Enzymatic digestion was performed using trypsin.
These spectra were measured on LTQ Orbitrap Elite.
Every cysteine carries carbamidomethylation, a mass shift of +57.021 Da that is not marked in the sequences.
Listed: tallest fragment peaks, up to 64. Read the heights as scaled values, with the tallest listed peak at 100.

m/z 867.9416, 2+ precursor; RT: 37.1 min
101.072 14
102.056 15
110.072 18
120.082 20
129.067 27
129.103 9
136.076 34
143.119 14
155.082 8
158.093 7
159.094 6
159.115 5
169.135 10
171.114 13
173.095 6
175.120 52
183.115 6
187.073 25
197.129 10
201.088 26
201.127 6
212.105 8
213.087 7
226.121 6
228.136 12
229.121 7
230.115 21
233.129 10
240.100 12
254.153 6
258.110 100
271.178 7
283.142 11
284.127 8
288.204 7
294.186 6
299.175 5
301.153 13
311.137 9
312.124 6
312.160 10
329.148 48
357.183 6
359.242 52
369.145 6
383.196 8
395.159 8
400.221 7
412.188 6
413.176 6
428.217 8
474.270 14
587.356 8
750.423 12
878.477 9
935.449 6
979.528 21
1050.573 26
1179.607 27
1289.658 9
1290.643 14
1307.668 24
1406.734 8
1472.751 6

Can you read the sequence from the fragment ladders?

Neutral precursor mass: 1733.869 Da, from m/z 867.9416 at charge 2+.

y ladder, starting at 19.018 for water plus a proton, read from the C-terminus:
y1 175.120: +156.102 = R
y2 288.204: +113.084 = L/I
y3 359.242: +71.038 = A
y4 474.270: +115.028 = D
y5 587.356: +113.086 = L/I
y6 750.423: +163.067 = Y
y7 878.477: +128.054 = Q
y8 979.528: +101.051 = T
y9 1050.573: +71.045 = A
y10 1179.607: +129.034 = E
y11 1307.668: +128.061 = Q
y12 1406.734: +99.066 = V
From the last y ion up to MH+: 328.14 = an unassigned stretch

b ions read from the N-terminal end; the starting point is a proton (1.007):
b? 129.067: +128.060 = perhaps Q, or A + G (order unknown)
b? 258.110: +129.043 = E
b? 329.148: +71.038 = A
b? 428.217: +99.069 = V

Combined: <128.060>EAVQEATQYLDALR. These steps give only the mass of each gap. Mass does not tell L from I, so L stands for either.

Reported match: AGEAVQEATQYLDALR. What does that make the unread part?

128.060: AG, 128.059 by calculation
Calculated mass 1733.858 Da; observed 1733.869 Da.

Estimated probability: 99%
Annotated peaks: 101.072 = a2+, 102.056 = immonium E, 129.067 = b2+, 136.076 = immonium Y, 143.119 = internal-AV-CO, 155.082 = internal-AT-H2O, 158.093 = y1-NH3+, 171.114 = internal-AV, 173.095 = internal-AT, 175.120 = y1+, 187.073 = internal-GE, 201.088 = internal-EA, 201.127 = internal-LD-CO, 228.136 = internal-VQ, 229.121 = internal-LD, 230.115 = a3+, 240.100 = b3-H2O+, 258.110 = b3+, 271.178 = y2-NH3+, 288.204 = y2+, 299.175 = internal-AVQ, 301.153 = a4+, 311.137 = b4-H2O+, 329.148 = b4+, 359.242 = y3+, 400.221 = a5+, 428.217 = b5+, 474.270 = y4+, 587.356 = y5+, 750.423 = y6+, 878.477 = y7+, 979.528 = y8+, 1050.573 = y9+, 1179.607 = y10+, 1289.658 = y11-H2O+, 1290.643 = y11-NH3+, 1307.668 = y11+, 1406.734 = y12+